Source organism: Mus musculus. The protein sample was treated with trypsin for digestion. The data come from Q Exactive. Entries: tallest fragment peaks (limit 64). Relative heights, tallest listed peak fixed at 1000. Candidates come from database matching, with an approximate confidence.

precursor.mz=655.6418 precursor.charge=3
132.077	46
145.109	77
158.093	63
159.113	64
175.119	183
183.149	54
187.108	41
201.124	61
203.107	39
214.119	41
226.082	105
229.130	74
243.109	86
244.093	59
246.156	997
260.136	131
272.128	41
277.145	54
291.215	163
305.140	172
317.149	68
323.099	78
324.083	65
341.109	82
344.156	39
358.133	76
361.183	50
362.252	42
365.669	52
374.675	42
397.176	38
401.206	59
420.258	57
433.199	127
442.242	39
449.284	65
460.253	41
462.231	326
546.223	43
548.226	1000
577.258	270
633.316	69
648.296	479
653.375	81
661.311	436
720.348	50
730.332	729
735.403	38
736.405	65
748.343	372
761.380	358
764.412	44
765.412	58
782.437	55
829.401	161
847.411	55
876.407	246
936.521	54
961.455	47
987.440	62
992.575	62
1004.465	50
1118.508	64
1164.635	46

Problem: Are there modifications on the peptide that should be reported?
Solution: The answer is yes: an iTRAQ 4-plex tag on the N-terminus and carbamidomethylation on C1.

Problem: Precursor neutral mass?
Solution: It comes to 1963.904 Da, via (m/z − 1.00728) × 3.

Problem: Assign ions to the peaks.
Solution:
- 548.226: b3
- 246.156: y2
- 730.332: b5-H2O
- 648.296: y6
- 661.311: b4
- 748.343: b5
- 761.380: y7
- 462.231: y4
- 577.258: y5
- 876.407: y8
- 175.119: y1
- 305.140: b1
- 829.401: b6-H2O
- 433.199: b2
- 243.109: internal NQ
- 145.109: intact tag
- 358.133: internal NQD
- 229.130: y2-NH3
- 633.316: a4
- 159.113: internal SV-CO
- 1118.508: y10
- 158.093: y1-NH3
- 987.440: y9-NH3
- 201.124: internal LS
- 244.093: internal QD
- 401.206: internal LADT
- 847.411: b6
- 277.145: a1
- 1004.465: y9
- 720.348: a5
- 361.183: y3
- 961.455: b7
- 187.108: internal SV
- 214.119: internal VN
- 344.156: y3-NH3

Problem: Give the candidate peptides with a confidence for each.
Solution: (+144.10)-C(+57.02)QDLSVNQDLADTDAR
Assignment confidence: very high

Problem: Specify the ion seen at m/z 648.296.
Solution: Ion y6 is the peak at m/z 648.296: the last 6 residues (ADTDAR), charge 1+.

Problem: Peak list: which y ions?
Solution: y1, y2, y3, y4, y5, y6, y7, y8, y9 and y10.

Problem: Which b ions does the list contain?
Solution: b1, b2, b3, b4, b5, b6 and b7.